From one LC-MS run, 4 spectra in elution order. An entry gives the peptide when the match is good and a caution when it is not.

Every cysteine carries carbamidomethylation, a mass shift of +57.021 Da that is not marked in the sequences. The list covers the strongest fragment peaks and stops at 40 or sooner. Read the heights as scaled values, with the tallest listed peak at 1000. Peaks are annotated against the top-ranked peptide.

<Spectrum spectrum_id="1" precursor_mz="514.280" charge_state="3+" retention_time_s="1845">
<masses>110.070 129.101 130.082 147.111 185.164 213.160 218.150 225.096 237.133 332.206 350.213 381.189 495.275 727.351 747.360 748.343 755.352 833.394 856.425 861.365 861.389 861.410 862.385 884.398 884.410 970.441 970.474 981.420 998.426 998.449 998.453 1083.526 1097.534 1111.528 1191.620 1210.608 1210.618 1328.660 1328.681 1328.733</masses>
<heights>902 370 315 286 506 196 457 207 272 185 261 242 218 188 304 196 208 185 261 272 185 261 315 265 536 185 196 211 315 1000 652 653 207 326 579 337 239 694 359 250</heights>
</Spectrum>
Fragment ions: [(110.070, "imm. H"), (129.101, "y1-18"), (147.111, "y1"), (185.164, "a2"), (213.160, "b2"), (218.150, "y2"), (332.206, "b3-18"), (350.213, "b3"), (1191.620, "y11"), (1210.608, "b11"), (1328.681, "y12")]
Match: LVHSRGPYGENLAK
Reliability: high
Alternatives: none found

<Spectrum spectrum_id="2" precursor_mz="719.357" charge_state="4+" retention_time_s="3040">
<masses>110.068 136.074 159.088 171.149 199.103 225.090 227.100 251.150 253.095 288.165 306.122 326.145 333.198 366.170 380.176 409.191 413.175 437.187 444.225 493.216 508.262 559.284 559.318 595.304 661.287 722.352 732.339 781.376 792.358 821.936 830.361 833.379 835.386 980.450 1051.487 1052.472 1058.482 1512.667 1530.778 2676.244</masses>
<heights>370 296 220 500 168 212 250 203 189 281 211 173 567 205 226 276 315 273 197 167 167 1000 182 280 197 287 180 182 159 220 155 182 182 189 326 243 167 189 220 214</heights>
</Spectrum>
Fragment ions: [(110.068, "imm. H"), (136.074, "imm. Y"), (171.149, "a2"), (333.198, "y2"), (444.225, "y3-18"), (559.284, "y4"), (722.352, "b8"), (980.450, "y8"), (1051.487, "y9"), (2676.244, "y25")]
Match: VVGGANHSHATKDLHDAIASGNYPEWK
Reliability: low
Alternatives: none found

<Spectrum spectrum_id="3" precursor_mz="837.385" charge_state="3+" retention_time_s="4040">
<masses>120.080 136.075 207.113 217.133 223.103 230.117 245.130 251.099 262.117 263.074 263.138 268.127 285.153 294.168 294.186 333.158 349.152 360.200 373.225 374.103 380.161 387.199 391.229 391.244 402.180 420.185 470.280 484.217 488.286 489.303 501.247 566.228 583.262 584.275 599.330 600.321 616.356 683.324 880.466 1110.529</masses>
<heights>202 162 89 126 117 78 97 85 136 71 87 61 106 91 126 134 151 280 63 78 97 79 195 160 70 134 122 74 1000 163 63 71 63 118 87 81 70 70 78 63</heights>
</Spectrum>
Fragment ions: [(120.080, "imm. F"), (136.075, "imm. Y"), (230.117, "int TQ"), (245.130, "int PF"), (251.099, "b2"), (263.074, "int DM(+15.99)"), (294.186, "y2"), (333.158, "int FNA"), (349.152, "int SFN"), (380.161, "b3-18"), (391.229, "y3"), (470.280, "y4-18"), (488.286, "y4"), (566.228, "b5-17"), (583.262, "b5"), (599.330, "y5-17"), (616.356, "y5"), (880.466, "y7"), (1110.529, "y9")]
Match: YSFNAVVTQQDM(+15.99)DDTYQPPFK
Reliability: high
Alternatives: none found

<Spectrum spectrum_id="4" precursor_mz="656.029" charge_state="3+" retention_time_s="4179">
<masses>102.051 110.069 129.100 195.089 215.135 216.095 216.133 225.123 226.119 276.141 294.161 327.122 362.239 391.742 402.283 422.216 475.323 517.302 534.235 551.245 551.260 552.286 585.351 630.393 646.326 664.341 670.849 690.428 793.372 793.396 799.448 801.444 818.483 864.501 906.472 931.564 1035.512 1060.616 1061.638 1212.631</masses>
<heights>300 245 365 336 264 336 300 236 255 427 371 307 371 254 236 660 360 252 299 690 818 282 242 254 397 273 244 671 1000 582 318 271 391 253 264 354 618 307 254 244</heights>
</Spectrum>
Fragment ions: [(110.069, "imm. H"), (195.089, "b2"), (216.133, "int SK"), (276.141, "b3-18"), (294.161, "b3"), (362.239, "y3"), (422.216, "b4"), (475.323, "y4"), (534.235, "b5-17"), (551.260, "b5"), (646.326, "b6-18"), (664.341, "b6"), (690.428, "y6"), (793.372, "b7"), (801.444, "y7-17"), (818.483, "y7"), (906.472, "b8"), (931.564, "y8"), (1035.512, "b9"), (1060.616, "y9")]
Match: HGVQELEIELQSQLSKK
Reliability: very high
Alternatives: none found

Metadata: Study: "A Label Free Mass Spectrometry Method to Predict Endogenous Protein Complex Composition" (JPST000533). Organism of origin: Arabidopsis thaliana. Protein correlation profiling of native soluble leaf extracts from Arabidopsis to predict the composition of endogenous protein complexes. RuBisCO-depleted cytosol-enriched extracts from two biological replicates were separated by size exclusion and ion exchange chromatography, and each fraction was analysed by label-free LC-MS/MS; elution profiles were clustered to predict complexes. Protease used: trypsin.